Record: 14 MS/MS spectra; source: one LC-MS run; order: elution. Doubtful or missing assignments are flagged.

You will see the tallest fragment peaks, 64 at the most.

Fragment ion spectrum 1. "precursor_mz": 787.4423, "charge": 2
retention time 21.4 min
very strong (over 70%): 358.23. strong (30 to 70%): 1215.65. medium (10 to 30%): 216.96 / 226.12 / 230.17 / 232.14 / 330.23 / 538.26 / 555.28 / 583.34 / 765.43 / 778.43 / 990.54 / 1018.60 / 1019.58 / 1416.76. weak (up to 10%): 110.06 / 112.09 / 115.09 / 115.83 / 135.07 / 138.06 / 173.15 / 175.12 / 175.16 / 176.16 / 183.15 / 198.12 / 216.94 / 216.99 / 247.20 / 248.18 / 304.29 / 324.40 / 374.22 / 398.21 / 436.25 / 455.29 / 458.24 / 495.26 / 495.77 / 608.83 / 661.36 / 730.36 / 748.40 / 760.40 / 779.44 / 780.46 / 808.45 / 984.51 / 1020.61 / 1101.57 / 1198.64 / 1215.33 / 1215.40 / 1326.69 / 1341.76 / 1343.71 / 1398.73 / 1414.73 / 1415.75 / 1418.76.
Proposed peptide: (+229.16)-QPQPQPLPPEGR at M+1
Certainty: very strong, 99%
Matched peaks: {"112.09": "imm(R-NH3)", "175.12": "y1", "198.12": "internal-PQ-CO", "226.12": "internal-PQ", "230.17": "whole tag", "232.14": "y2", "330.23": "a1", "358.23": "b1", "436.25": "internal-PQPL", "455.29": "b2", "458.24": "y4", "495.77": "y9++", "538.26": "y5-NH3", "555.28": "y5", "583.34": "b3", "748.40": "y7-NH3", "765.43": "y7", "778.43": "p-NH3++", "780.46": "a5", "808.45": "b5", "990.54": "y9", "1018.60": "b7", "1101.57": "y10-NH3", "1198.64": "y11-NH3", "1215.65": "y11", "1341.76": "b10"}

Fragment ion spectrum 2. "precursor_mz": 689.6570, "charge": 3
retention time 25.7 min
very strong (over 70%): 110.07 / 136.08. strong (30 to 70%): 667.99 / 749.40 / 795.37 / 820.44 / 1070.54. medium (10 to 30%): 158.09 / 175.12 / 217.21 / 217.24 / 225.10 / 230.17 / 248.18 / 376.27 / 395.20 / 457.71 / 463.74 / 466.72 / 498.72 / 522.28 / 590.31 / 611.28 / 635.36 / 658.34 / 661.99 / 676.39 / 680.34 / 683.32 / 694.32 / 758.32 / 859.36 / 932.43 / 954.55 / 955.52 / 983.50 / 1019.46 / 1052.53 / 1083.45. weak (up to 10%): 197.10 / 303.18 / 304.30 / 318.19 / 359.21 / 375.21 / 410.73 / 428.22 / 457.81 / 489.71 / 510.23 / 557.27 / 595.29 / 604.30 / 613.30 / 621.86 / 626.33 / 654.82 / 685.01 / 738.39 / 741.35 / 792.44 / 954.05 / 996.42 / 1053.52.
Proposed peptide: (+229.16)-EYINAYSHTM(+15.99)SEYGR at M+1
Certainty: very strong, 99%
Matched peaks: {"110.07": "imm(H)", "136.08": "imm(Y)", "158.09": "y1-NH3", "175.12": "y1", "197.10": "internal-SH-CO", "225.10": "internal-SH", "230.17": "whole tag", "359.21": "b1", "395.20": "y3", "466.72": "y8-CH4SO++", "489.71": "y8-H2O++", "498.72": "y8++", "522.28": "b2", "604.30": "b8++", "611.28": "y5", "635.36": "b3", "654.82": "b9++", "667.99": "p-CH4SO+++", "683.32": "p-H2O+++", "694.32": "y6-CH4SO", "749.40": "b4", "758.32": "y6", "792.44": "a5", "795.37": "y7-CH4SO", "820.44": "b5", "859.36": "y7", "932.43": "y8-CH4SO", "983.50": "b6", "996.42": "y8", "1019.46": "y9-CH4SO", "1052.53": "b7-H2O", "1070.54": "b7", "1083.45": "y9"}

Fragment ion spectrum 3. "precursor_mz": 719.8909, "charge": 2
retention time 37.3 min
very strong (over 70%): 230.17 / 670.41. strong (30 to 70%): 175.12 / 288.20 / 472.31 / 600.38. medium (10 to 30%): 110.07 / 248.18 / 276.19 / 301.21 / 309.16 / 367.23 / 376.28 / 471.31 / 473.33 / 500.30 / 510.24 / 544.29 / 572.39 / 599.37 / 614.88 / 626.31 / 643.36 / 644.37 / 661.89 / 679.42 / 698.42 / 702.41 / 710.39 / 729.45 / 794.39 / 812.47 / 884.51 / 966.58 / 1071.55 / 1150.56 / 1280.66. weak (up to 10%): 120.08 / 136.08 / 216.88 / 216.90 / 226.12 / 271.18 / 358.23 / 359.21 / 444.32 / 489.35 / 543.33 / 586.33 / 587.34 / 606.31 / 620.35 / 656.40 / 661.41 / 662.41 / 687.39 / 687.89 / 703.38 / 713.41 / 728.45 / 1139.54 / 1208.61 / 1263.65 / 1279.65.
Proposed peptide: (+229.16)-HSGDYFTLLR at M+1
Certainty: weak, 50%
Matched peaks: {"110.07": "imm(H)", "120.08": "imm(F)", "136.08": "imm(Y)", "175.12": "y1", "230.17": "whole tag", "271.18": "y2-NH3", "288.20": "y2", "367.23": "b1", "510.24": "b7-H2O++", "626.31": "b4", "710.39": "p-H2O++", "812.47": "y6", "1071.55": "y9", "1150.56": "b8", "1263.65": "b9"}

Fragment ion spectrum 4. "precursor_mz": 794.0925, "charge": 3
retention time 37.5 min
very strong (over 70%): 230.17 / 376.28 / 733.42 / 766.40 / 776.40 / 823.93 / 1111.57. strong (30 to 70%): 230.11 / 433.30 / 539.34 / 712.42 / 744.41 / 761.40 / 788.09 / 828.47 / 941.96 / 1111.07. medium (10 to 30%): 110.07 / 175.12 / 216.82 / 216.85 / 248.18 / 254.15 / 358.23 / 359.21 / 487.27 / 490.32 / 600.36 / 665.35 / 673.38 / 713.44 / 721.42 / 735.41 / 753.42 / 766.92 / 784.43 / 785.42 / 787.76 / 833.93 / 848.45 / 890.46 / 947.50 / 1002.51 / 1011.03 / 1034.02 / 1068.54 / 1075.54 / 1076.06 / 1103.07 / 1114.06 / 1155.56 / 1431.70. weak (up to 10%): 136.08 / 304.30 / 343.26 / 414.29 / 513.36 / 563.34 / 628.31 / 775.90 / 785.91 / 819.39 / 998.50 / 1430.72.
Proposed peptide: (+229.16)-EQLLDC(+57.02)K(+229.16)GEDGWNK(+229.16) at M+1
Certainty: very strong, 99%
Matched peaks: {"230.17": "whole tag", "359.21": "b1", "376.28": "y1", "487.27": "b2", "490.32": "y2", "600.36": "b3", "673.38": "b7++", "713.44": "b4", "733.42": "y4", "766.40": "b9++", "776.40": "y9++", "787.76": "p-H2O+++", "788.09": "p-NH3+++", "823.93": "b10++", "828.47": "b5", "833.93": "y10++", "848.45": "y5", "890.46": "y11++", "1002.51": "b13++", "1011.03": "y13++"}

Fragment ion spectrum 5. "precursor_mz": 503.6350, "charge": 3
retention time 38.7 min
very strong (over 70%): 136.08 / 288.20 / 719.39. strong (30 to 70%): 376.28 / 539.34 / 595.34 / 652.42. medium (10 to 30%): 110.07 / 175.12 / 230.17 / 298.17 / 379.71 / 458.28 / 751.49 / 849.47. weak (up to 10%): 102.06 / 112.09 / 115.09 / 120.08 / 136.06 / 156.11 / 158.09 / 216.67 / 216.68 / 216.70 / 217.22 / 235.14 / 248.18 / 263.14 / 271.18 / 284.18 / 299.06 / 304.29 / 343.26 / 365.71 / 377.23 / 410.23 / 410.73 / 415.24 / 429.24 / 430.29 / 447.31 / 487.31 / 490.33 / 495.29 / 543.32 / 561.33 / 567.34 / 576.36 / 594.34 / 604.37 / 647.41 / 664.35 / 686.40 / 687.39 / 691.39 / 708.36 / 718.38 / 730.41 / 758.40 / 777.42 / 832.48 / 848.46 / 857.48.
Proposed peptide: (+229.16)-LN(+0.98)HYVLYK(+229.16)
Certainty: very strong, 99%
Matched peaks: {"110.07": "imm(H)", "136.08": "imm(Y)", "230.17": "whole tag", "235.14": "internal-YV-CO", "263.14": "internal-YV", "298.17": "b3++", "343.26": "b1", "376.28": "y1", "379.71": "b4++", "429.24": "b5++", "430.29": "a2", "458.28": "b2", "539.34": "y2", "567.34": "a3", "595.34": "b3", "652.42": "y3", "730.41": "a4", "751.49": "y4", "758.40": "b4", "857.48": "b5"}

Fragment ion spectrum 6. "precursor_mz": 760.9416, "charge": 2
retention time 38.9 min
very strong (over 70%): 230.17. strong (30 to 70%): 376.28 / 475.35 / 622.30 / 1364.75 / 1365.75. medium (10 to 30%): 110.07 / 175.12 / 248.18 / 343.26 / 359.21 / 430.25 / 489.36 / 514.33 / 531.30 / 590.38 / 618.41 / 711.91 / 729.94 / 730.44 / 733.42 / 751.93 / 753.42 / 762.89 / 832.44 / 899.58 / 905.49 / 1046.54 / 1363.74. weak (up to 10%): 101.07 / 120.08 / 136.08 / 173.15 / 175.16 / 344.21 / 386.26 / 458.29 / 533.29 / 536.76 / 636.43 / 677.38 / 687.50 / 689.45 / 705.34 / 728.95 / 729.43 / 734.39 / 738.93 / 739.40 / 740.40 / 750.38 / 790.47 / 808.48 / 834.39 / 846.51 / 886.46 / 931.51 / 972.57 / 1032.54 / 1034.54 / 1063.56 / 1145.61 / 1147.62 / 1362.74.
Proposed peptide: (+229.16)-EATW(+15.99)VVDVK(+229.16)
Certainty: moderate, 75%
Matched peaks: {"230.17": "whole tag", "359.21": "b1", "376.28": "y1", "430.25": "b2", "475.35": "y2", "531.30": "b3", "590.38": "y3", "689.45": "y4", "751.93": "p-H2O++", "832.44": "b5", "931.51": "b6", "972.57": "y6-H2O", "1046.54": "b7", "1145.61": "b8"}

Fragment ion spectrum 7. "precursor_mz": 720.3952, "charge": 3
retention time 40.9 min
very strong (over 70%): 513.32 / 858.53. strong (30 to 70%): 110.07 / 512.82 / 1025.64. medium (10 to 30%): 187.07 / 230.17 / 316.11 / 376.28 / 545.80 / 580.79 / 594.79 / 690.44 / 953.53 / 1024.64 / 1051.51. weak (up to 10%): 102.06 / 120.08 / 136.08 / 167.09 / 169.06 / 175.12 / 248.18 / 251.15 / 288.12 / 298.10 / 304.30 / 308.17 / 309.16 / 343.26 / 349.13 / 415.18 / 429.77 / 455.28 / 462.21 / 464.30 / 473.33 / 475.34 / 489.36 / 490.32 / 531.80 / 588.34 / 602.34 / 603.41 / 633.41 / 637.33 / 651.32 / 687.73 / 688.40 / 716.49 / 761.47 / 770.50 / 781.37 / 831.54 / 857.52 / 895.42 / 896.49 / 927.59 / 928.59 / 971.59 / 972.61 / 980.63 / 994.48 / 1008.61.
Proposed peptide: (+229.16)-VGS(+79.97)LDNVGHLPAGGTVK(+229.16)
Certainty: strong, 90%
Matched peaks: {"110.07": "imm(H)", "230.17": "whole tag", "308.17": "internal-GHL", "376.28": "y1", "429.77": "y7++", "455.28": "b3-H3PO4", "475.34": "y2", "545.80": "b9-H3PO4++", "594.79": "b9++", "602.34": "b10-H3PO4++", "633.41": "y4", "651.32": "b10++", "687.73": "p-H3PO4+++", "690.44": "y5", "761.47": "y6", "781.37": "b5", "858.53": "y7", "895.42": "b6", "953.53": "b8-H3PO4", "994.48": "b7", "1051.51": "b8"}

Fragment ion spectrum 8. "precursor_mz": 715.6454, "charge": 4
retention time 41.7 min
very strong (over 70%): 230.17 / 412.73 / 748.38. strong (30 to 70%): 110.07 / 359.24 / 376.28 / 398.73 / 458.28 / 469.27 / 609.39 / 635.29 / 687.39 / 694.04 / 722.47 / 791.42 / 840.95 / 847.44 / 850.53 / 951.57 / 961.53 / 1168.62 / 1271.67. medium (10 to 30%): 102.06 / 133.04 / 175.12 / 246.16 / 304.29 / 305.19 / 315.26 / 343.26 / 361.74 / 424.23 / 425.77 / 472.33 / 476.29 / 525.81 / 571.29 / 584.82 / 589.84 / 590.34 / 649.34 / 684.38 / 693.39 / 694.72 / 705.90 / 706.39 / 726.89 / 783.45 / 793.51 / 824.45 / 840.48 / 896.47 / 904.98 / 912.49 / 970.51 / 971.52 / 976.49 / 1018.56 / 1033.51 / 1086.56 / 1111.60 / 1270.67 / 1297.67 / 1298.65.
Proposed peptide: (+229.16)-TIQDHLLQVEESK(+229.16)DQMEK(+229.16) at M+1
Certainty: strong, 90%
Matched peaks: {"102.06": "imm(E)", "110.07": "imm(H)", "230.17": "whole tag", "376.28": "y1", "412.73": "b5++", "469.27": "b6++", "525.81": "b7++", "589.84": "b8++", "687.39": "b4", "726.89": "y8++", "791.42": "y9++", "824.45": "b5", "840.95": "y10++", "896.47": "y11-NH3++", "904.98": "y11++", "961.53": "y12++", "1168.62": "b16-H2O++"}

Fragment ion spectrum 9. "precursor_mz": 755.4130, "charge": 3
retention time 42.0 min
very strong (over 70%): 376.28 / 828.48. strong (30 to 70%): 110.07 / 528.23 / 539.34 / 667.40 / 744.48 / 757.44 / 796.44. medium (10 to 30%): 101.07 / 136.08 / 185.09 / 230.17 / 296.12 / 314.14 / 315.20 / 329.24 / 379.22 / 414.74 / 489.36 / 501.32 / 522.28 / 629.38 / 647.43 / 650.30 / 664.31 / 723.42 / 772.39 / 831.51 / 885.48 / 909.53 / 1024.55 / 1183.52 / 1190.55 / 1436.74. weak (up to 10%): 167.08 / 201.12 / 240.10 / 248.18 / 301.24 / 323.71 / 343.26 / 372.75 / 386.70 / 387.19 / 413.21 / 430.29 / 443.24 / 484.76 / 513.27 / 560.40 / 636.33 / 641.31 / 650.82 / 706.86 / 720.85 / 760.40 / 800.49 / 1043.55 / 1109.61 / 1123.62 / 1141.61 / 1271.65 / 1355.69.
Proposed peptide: (+229.16)-ISAQQAPSEVDLEQYK(+229.16)
Certainty: very strong, 99%
Matched peaks: {"101.07": "imm(Q)", "136.08": "imm(Y)", "167.08": "internal-PS-H2O", "185.09": "internal-PS", "230.17": "whole tag", "296.12": "internal-PSE-H2O", "314.14": "internal-PSE", "343.26": "b1", "376.28": "y1", "413.21": "internal-PSEV", "430.29": "b2", "501.32": "b3", "528.23": "internal-PSEVD", "539.34": "y2", "629.38": "b4", "641.31": "internal-PSEVDL", "667.40": "y3", "757.44": "b5", "796.44": "y4", "800.49": "a6", "828.48": "b6", "909.53": "y5", "1024.55": "y6", "1123.62": "y7", "1141.61": "b9", "1355.69": "b11", "1436.74": "y10"}

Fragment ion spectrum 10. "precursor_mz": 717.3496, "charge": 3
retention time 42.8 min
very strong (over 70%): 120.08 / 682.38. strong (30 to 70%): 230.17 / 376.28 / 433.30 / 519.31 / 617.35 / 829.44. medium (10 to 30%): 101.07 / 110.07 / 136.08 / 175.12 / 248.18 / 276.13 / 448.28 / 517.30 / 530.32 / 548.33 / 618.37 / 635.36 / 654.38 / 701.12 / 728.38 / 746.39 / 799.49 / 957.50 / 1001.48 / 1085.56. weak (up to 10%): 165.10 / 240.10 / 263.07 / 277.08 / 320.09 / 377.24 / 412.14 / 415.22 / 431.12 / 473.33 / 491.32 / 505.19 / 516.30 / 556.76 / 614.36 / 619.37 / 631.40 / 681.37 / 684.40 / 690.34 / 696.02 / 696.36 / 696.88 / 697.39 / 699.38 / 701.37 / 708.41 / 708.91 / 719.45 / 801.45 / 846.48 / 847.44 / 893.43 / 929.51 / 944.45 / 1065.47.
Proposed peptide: (+229.16)-FAAYFQQGDM(+15.99)ESN(-17.03)GK(+229.16)
Certainty: moderate, 75%
Matched peaks: {"101.07": "imm(Q)", "120.08": "imm(F)", "136.08": "imm(Y)", "230.17": "whole tag", "263.07": "internal-DM(+15.99)", "276.13": "internal-FQ", "277.08": "internal-M(+15.99)E", "320.09": "internal-GDM(+15.99)", "376.28": "y1", "377.24": "b1", "433.30": "y2", "448.28": "b2", "491.32": "a3", "519.31": "b3", "530.32": "y3", "617.35": "y4", "654.38": "a4", "682.38": "b4", "696.02": "p-CH4SO+++", "728.38": "y5-H2O", "746.39": "y5", "801.45": "a5", "829.44": "b5", "893.43": "y6", "929.51": "a6", "944.45": "y7-CH4SO", "957.50": "b6", "1001.48": "y8-CH4SO", "1065.47": "y8", "1085.56": "b7"}

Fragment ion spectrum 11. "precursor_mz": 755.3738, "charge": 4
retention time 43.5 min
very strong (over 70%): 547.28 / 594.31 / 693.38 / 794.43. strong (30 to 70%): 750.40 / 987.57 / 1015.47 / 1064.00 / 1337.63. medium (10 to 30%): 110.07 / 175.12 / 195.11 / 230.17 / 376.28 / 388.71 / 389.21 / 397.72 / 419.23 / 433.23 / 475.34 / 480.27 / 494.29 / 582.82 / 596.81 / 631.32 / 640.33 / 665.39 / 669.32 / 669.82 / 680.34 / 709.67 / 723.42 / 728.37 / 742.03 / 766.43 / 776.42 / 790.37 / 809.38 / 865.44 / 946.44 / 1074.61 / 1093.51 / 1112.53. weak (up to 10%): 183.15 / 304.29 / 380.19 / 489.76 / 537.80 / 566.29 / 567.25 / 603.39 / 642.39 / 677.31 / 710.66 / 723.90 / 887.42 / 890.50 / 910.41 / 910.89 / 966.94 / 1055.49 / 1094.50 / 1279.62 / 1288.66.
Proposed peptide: (+229.16)-SYNVTPPPIEESHPFFHEIYNDR at M+1
Certainty: very strong, 99%
Matched peaks: {"110.07": "imm(H)", "175.12": "y1", "195.11": "internal-PP", "230.17": "whole tag", "380.19": "internal-HEI", "480.27": "b2", "567.25": "y4", "594.31": "b3", "669.32": "y10++", "669.82": "y10++ isotope", "677.31": "y16+++", "680.34": "y5", "693.38": "b4", "709.67": "y17+++", "742.03": "y18+++", "766.43": "a5", "776.42": "b5-H2O", "794.43": "b5", "809.38": "y6", "910.41": "y14++", "946.44": "y7", "966.94": "y15++", "1015.47": "y16++", "1055.49": "y17-NH3++", "1064.00": "y17++", "1093.51": "y8", "1112.53": "y18++", "1337.63": "y10"}

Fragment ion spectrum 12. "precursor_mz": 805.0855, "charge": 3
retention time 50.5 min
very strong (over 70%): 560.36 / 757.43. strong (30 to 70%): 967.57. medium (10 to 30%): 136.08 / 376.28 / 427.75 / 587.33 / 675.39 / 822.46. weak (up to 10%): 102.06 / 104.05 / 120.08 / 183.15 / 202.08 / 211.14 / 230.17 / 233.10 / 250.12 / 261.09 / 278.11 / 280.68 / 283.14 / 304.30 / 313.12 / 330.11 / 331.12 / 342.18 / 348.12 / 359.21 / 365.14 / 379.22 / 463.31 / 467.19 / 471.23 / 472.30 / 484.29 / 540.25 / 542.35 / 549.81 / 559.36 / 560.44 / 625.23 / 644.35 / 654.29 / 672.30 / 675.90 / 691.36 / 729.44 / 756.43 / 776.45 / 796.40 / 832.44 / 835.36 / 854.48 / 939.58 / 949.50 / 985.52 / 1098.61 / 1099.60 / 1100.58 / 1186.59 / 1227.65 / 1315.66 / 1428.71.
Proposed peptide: (+229.16)-ELN(+0.98)GLPIMESNYFDPSK(+229.16)
Certainty: very strong, 99%
Matched peaks: {"102.06": "imm(E)", "104.05": "imm(M)", "120.08": "imm(F)", "136.08": "imm(Y)", "183.15": "internal-LP-CO", "202.08": "internal-SN", "211.14": "internal-LP", "230.17": "whole tag", "233.10": "internal-ME-CO", "250.12": "internal-NY-CO", "261.09": "internal-ME", "278.11": "internal-NY", "280.68": "y3++", "313.12": "internal-ESN-H2O", "330.11": "internal-MES-H2O", "331.12": "internal-ESN", "342.18": "internal-PIM", "348.12": "internal-MES", "359.21": "b1", "365.14": "internal-SNY", "376.28": "y1", "463.31": "y2", "471.23": "internal-PIME", "472.30": "b2", "542.35": "y3-H2O", "560.36": "y3", "587.33": "b3", "644.35": "b4", "672.30": "internal-PIMESN", "675.39": "y4", "729.44": "a5", "757.43": "b5", "822.46": "y5", "854.48": "b6", "967.57": "b7", "985.52": "y6", "1098.61": "b8", "1186.59": "y8", "1227.65": "b9", "1428.71": "b11"}

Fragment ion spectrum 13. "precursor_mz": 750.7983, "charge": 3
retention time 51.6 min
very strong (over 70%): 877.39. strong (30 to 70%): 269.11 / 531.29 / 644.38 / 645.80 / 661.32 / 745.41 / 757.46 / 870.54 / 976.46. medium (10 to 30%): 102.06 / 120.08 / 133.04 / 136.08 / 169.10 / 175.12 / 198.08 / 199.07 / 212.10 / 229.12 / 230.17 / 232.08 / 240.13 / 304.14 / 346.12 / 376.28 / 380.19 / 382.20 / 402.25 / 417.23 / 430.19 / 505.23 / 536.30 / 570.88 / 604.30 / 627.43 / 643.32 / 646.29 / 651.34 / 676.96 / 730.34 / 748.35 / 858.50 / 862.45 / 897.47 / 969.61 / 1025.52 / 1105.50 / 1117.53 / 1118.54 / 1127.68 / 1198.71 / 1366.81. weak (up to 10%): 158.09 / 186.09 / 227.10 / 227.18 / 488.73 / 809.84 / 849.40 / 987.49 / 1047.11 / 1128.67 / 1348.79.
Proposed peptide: (+229.16)-LFK(+229.16)PPVLVFVDC(+57.02)K(+229.16) at M+1
Certainty: moderate, 70%
Matched peaks: {"120.08": "imm(F)", "133.04": "imm(C(cam))", "230.17": "whole tag", "376.28": "y1", "536.30": "y2", "570.88": "b6++", "627.43": "b7++", "644.38": "y9-H2O++", "651.34": "y3", "676.96": "b8++", "897.47": "y5"}

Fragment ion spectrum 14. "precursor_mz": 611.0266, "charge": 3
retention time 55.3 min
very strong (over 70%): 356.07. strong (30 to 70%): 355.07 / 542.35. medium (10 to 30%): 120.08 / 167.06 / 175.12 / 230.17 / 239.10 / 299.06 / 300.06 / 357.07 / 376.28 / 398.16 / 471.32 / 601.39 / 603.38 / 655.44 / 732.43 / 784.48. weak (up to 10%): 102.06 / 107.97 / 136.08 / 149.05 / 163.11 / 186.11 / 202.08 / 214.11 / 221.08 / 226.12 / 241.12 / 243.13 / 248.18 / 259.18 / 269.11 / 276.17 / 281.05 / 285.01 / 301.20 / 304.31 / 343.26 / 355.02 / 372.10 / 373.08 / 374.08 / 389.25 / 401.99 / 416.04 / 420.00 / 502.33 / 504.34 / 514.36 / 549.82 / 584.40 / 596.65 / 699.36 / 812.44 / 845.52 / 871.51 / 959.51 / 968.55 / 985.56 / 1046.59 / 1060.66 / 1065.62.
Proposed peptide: (+229.16)-IQALESNLETLLTR at M+1
Certainty: very strong, 99%
Matched peaks: {"102.06": "imm(E)", "175.12": "y1", "230.17": "whole tag", "276.17": "y2", "343.26": "b1", "389.25": "y3", "471.32": "b2", "502.33": "y4", "514.36": "a3", "542.35": "b3", "603.38": "y5", "655.44": "b4", "732.43": "y6", "784.48": "b5", "845.52": "y7", "871.51": "b6", "985.56": "b7", "1046.59": "y9"}

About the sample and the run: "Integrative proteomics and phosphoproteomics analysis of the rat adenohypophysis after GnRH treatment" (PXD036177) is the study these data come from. The specimen is from Rattus norvegicus. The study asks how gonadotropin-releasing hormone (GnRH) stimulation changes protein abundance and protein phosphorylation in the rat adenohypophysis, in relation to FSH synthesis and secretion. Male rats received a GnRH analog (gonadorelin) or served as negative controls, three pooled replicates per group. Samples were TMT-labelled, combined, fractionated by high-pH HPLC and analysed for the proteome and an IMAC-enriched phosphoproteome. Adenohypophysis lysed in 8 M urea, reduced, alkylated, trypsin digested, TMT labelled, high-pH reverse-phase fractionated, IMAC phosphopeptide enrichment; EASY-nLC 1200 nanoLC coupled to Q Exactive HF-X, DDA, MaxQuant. Sample details: material: adenohypophysis; multiplexed conditions: negative control and GnRH (gonadorelin) treated. Digestion protease: trypsin. Ions fragmented via HCD.